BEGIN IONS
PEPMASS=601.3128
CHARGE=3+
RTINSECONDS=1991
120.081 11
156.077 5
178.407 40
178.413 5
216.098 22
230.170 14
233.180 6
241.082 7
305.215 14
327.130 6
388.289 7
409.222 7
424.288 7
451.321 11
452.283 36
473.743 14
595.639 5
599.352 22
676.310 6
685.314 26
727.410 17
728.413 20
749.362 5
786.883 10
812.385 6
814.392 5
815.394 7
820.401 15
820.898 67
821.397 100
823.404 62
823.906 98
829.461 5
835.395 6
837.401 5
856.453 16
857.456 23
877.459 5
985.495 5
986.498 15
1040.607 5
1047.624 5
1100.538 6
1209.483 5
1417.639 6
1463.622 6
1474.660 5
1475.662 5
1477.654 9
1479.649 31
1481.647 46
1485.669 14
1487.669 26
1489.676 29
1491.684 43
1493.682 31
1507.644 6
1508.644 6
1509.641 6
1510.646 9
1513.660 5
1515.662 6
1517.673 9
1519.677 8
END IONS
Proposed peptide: not identified
Precursor neutral mass: 1800.917 Da

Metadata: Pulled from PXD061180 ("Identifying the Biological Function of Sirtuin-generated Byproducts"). Species sampled: Homo sapiens. Sample conditions: strain: HCT116; material: cell lysate; extract: soluble fraction after 48-58 °C heat gradient; multiplexed treatments: water control, O-acetyl-ADP-ribose, ADP-ribose, nicotinamide, NAD, AMP (1 mM each). Proteins were subjected to digestion with trypsin. Run on Orbitrap Fusion Lumos, fragmented with HCD.